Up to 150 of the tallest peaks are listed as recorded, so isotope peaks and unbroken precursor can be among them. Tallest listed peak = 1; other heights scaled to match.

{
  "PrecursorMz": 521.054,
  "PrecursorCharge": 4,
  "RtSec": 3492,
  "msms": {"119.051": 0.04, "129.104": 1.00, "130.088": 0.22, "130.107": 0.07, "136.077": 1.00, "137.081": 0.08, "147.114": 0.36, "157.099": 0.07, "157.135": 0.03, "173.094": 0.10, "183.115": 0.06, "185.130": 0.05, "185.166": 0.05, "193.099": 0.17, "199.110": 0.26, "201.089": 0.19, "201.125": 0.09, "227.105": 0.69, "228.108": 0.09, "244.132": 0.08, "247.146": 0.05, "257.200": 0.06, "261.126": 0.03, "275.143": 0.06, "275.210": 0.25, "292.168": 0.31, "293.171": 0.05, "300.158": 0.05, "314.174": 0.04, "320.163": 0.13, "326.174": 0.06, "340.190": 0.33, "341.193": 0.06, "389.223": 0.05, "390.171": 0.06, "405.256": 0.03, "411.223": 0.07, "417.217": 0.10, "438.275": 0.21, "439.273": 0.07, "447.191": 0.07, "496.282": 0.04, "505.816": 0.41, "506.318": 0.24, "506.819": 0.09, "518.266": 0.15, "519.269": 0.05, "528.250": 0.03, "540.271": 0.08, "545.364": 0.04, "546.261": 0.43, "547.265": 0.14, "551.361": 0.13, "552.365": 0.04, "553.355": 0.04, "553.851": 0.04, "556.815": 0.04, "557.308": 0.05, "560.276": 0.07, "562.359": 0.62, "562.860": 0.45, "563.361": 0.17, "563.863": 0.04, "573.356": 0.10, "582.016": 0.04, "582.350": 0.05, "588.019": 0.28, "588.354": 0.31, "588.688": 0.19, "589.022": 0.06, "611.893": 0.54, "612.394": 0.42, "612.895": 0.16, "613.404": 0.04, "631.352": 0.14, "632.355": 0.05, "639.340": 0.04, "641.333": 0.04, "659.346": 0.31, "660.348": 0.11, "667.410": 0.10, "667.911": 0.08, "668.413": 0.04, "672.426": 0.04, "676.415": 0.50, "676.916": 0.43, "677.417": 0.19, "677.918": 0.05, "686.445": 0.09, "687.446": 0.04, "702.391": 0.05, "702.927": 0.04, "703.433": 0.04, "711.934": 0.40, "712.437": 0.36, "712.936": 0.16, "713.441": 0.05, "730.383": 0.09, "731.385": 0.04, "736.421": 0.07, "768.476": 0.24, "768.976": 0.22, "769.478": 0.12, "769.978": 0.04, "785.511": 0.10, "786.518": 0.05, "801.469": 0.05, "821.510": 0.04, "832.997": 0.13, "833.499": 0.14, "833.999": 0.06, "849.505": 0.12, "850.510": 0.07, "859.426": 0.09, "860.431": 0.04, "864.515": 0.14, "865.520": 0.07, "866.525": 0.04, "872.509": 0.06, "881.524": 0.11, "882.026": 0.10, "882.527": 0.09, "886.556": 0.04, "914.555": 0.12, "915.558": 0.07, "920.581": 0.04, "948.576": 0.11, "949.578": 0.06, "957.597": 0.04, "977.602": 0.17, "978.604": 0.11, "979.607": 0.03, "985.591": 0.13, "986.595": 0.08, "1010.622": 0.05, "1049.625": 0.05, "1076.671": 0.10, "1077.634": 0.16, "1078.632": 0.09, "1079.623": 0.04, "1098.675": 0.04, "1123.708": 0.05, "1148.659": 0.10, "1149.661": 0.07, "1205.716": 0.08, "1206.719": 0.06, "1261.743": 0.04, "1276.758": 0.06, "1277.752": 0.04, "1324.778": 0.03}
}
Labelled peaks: 147.114 [y(1)] | 275.210 [y(2)] | 438.275 [y(3)] | 551.361 [y(4)] | 1010.622 [y(8)] | 505.816 [y(8)++] | 1123.708 [y(9)] | 562.359 [y(9)++] | 611.893 [y(10)++] | 676.415 [y(11)++] | 711.934 [y(12)++] | 768.476 [y(13)++] | 832.997 [y(14)++] | 881.524 [y(15)++] | 588.019 [y(15)+++] | 157.099 [b(2)] | 320.163 [b(3)] | 417.217 [b(4)] | 546.261 [b(5)] | 659.346 [b(6)] | 730.383 [b(7)] | 859.426 [b(8)] | 130.088 [y(1)-NH3] | 257.200 [y(2)-H2O] | 667.410 [y(11)-H2O++] | 702.927 [y(12)-H2O++] | 528.250 [b(5)-H2O] | 641.333 [b(6)-H2O] | 129.104 [a(2)] | 292.168 [a(3)] | 389.223 [a(4)] | 518.266 [a(5)] | 631.352 [a(6)] | 702.391 [a(7)] | 157.135 [int(LA-CO)] | 173.094 [int(AE-CO)] | 185.130 [int(LA)] | 199.110 [int(PE-CO)] | 201.089 [int(AE)] | 227.105 [int(PE)] | 247.146 [int(FV)] | 261.126 [int(YP)] | 300.158 [int(AEV)] | 314.174 [int(ELA)] | 340.190 [int(PEL)] | 390.171 [int(YPE)] | 405.256 [int(IYK)] | 447.191 [int(GYPE)] | 540.271 [int(PELAE)] | 639.340 [int(PELAEV)] | 136.077 [imm(Y)] | 130.107 [a(2) iso1] | 137.081 [imm(Y) iso1] | 228.108 [int(PE) iso1] | 293.171 [a(3) iso1] | 341.193 [int(PEL) iso1] | 506.318 [y(8)++ iso1] | 506.819 [y(8)++ iso2] | 519.269 [a(5) iso1] | 547.265 [b(5) iso1] | 552.365 [y(4) iso1] | 562.860 [y(9)++ iso1] | 563.361 [y(9)++ iso2] | 563.863 [y(9)++ iso3] | 588.354 [y(15)+++ iso1] | 588.688 [y(15)+++ iso2] | 589.022 [y(15)+++ iso3] | 612.394 [y(10)++ iso1] | 612.895 [y(10)++ iso2] | 632.355 [a(6) iso1] | 660.348 [b(6) iso1] | 667.911 [y(11)-H2O++ iso1] | 668.413 [y(11)-H2O++ iso2] | 676.916 [y(11)++ iso1] | 677.417 [y(11)++ iso2] | 677.918 [y(11)++ iso3] | 703.433 [y(12)-H2O++ iso1] | 712.437 [y(12)++ iso1] | 712.936 [y(12)++ iso2] | 713.441 [y(12)++ iso3] | 731.385 [b(7) iso1] | 768.976 [y(13)++ iso1] | 769.478 [y(13)++ iso2] | 769.978 [y(13)++ iso3] | 833.499 [y(14)++ iso1] | 833.999 [y(14)++ iso2] | 860.431 [b(8) iso1] | 882.026 [y(15)++ iso1] | 882.527 [y(15)++ iso2]
Putative IDs:
#1 VGYPELAEVLGRFVIYKK, near certain
Chemical formula: C100H157N23O25
Cleavages seen: 13 of 17
Protein match: Disintegrin and metalloproteinase domain-containing protein 30 (ADAM30, Q9UKF2)
Position in protein: 264-281
Taxon: Homo sapiens

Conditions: The sample was taken from Homo sapiens. Enzyme used for proteolysis: trypsin. Precursor fragmentation: HCD.